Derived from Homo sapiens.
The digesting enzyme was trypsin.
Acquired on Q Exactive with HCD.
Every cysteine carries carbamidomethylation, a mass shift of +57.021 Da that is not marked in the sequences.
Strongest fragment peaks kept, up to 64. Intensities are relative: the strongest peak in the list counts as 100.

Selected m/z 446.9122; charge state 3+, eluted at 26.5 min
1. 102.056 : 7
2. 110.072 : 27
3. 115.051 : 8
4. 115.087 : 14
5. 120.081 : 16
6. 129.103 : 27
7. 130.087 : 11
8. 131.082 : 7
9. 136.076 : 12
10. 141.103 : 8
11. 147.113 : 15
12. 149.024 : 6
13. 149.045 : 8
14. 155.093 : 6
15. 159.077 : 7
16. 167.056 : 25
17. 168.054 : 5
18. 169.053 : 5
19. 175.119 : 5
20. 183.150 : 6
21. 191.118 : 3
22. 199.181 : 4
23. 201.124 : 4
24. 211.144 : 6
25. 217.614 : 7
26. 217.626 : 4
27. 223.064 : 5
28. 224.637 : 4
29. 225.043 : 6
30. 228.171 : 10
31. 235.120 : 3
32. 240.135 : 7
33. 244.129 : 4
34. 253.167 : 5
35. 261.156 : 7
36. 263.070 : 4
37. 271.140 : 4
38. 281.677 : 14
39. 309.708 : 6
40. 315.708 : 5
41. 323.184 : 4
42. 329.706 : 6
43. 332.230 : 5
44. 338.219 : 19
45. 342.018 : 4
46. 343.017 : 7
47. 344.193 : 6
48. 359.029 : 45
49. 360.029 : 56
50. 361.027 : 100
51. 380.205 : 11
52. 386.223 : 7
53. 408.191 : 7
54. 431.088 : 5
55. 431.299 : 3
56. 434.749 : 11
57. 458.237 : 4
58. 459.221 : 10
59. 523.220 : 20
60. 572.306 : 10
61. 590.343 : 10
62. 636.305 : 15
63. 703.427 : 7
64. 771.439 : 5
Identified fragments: y1 at 147.113, y2 at 261.156, y2++ at 131.082, y3 at 408.191, y4 at 523.220, y5 at 636.305, b2 at 380.205, b4 at 590.343, b5 at 703.427, y1-H2O at 129.103, y1-NH3 at 130.087, y2-NH3 at 244.129, y3-CH4SO at 344.193, y4-CH4SO at 459.221, y5-CH4SO at 572.306, Imm-H at 110.072
Proposed peptides:
  HK(gg)PLLIDM(ox)NK: firm, 99%
Modifications: a diglycine remnant of ubiquitin on K2 and oxidation on M8
Matched intensity: 27%
Bonds covered: 7 of 9
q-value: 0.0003
Species: Homo sapiens
Neutral mass: 1337.715 Da